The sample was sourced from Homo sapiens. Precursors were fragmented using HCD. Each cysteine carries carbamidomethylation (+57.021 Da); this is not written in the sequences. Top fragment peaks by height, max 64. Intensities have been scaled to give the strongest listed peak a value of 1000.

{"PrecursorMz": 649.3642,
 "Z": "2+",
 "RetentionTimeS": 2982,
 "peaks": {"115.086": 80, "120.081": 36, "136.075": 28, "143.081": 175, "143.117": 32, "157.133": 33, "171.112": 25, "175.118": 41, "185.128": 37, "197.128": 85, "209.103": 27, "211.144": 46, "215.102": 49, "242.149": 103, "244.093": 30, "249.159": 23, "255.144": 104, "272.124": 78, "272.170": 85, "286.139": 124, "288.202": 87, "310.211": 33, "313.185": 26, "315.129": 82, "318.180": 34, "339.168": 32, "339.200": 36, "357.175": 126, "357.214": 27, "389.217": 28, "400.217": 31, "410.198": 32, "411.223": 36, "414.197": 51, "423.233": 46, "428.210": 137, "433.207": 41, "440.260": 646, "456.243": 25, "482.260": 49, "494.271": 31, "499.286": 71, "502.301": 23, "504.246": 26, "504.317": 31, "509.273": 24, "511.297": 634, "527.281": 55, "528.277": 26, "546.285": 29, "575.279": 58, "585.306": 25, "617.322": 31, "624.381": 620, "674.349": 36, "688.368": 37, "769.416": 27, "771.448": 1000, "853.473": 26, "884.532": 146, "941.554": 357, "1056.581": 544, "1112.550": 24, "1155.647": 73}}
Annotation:
y1+ 175.12
y2+ 272.17
y4+ 440.26
y5+ 511.30
y6+ 624.38
y7+ 771.45
y8+ 884.53
y9+ 941.55
y10+ 1056.58
y11+ 1155.65
b2+ 143.08
b3+ 242.15
b4+ 357.18
b5+ 414.20
b6+ 527.28
b7+ 674.35
y2-NH3+ 255.14
y4-NH3+ 423.23
y5-NH3+ 494.27
b4-H2O+ 339.17
b6-H2O+ 509.27
b8-H2O+ 769.42
a2+ 115.09
a6+ 499.29
internal AV-CO 143.12
internal LA-CO 157.13
internal AV 171.11
internal LA 185.13
internal VN[Deamidated] 215.10
internal VN[Deamidated]G 272.12
internal AVN[Deamidated] 286.14
internal GLF 318.18
internal N[Deamidated]GLF 433.21
Imm-F 120.08
Matches:
1. AAVN[Deamidated]GLFLAPAPR | confident
Chemical formula: C60H96N16O16; Theoretical neutral mass: 1296.7190 Da; Share of listed intensity explained: 82%